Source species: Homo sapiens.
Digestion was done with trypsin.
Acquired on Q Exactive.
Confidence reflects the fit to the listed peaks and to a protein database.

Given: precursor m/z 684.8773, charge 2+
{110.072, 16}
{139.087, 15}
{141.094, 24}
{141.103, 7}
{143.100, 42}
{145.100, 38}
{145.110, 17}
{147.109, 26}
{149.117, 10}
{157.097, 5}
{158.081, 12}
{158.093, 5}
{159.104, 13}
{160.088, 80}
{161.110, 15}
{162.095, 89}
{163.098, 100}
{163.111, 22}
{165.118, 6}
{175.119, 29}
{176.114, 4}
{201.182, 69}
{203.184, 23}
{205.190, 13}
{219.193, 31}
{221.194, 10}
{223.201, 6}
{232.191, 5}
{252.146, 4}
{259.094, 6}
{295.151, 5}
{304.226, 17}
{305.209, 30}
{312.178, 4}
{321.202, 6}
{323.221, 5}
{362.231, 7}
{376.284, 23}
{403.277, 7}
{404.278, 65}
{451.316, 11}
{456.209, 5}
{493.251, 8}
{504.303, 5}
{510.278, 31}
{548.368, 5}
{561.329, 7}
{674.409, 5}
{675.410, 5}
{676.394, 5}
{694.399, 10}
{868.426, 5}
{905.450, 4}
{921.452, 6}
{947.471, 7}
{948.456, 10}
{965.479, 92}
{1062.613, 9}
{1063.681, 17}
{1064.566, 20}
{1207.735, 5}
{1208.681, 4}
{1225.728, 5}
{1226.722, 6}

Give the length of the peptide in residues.
Its length is 9 residues.

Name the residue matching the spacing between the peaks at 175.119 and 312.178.
Difference 137.059, in line with histidine (H) (residue mass 137.059).

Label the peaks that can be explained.
imm(H) 110.072 | y1-NH3 158.093 | y1 175.119 | y2-NH3 295.151 | y2 312.178 | a1 376.284 | b1 404.278 | PTQE internal 456.209 | y4-NH3 493.251 | y4 510.278 | y7 868.426 | y8-H2O 947.471 | y8-NH3 948.456 | y8 965.479

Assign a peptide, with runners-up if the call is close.
[iTRAQ8plex]-VPTQEPTHR (99%)

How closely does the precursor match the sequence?
Calculation gives m/z 684.8805, hence an error of -4.7 ppm.